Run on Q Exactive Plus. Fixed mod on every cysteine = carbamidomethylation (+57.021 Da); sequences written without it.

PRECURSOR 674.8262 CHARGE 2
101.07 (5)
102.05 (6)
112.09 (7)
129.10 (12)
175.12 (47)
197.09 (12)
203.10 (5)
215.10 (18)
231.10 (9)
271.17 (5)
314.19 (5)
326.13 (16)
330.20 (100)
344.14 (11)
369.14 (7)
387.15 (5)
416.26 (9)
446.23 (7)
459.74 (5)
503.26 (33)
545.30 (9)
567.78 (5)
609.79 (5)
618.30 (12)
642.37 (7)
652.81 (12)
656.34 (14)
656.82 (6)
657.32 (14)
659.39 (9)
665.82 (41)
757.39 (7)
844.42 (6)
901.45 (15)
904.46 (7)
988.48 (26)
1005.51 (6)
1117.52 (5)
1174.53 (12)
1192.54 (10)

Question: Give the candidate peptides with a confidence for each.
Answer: (ac)-ATESGSDSQLRR
Assignment confidence: 99%
Other possibilities: none in contention

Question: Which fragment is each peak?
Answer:
ion	m/z
y1	175.12
y5	659.39
y8(2+)	459.74
y9	1005.51
y9(2+)	503.26
y10(2+)	567.78
y11(2+)	618.30
b2	215.10
b3	344.14
b11	1174.53
y2-NH3	314.19
y6-NH3	757.39
y7-NH3	844.42
y8-NH3	901.45
y9-NH3	988.48
y10-NH3	1117.52
y11-NH3(2+)	609.79
b2-H2O	197.09
b3-H2O	326.13
prec-H2O(2+)	665.82
internal TE-CO	203.10
internal TE	231.10
immonium Q	101.07
immonium E	102.05
immonium R-NH3	112.09

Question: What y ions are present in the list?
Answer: y1, y5, y8, y9, y10 and y11.